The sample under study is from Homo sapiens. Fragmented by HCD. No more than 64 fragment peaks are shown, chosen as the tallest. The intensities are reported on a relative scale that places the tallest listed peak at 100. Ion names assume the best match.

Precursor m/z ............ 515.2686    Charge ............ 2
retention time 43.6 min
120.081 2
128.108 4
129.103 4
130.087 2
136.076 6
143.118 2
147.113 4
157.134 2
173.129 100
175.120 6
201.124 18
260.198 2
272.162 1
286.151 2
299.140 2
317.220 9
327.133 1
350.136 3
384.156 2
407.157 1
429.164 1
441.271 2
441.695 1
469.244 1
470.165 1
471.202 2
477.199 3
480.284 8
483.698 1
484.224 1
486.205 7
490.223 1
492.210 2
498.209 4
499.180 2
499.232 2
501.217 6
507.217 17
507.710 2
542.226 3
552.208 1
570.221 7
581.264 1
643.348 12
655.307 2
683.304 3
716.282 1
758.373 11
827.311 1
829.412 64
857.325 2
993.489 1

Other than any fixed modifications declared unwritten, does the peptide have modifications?
The answer is no.

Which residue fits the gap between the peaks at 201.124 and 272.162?
With a residue mass of 71.037, alanine (A) matches the gap of 71.038.

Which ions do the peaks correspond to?
a2+ = 173.129 | y7+ = 829.412 | b2+ = 201.124 | y5+ = 643.348 | y6+ = 758.373 | y3+ = 317.220 | y4+ = 480.284 | Imm-Y = 136.076 | y1-H2O+ = 129.103 | y1+ = 147.113 | int(ADY) = 350.136 | y2+ = 260.198 | int(YYG) = 384.156 | int(YY-CO) = 299.140 | y1-NH3+ = 130.087 | int(YY) = 327.133 | b3+ = 272.162

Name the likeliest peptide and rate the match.
#1 SIADYYGIK: 99%

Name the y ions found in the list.
y1, y2, y3, y4, y5, y6 and y7.

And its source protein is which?
Probable methyltransferase-like protein 25 (METTL25, Q8N6Q8), residues 168 to 176.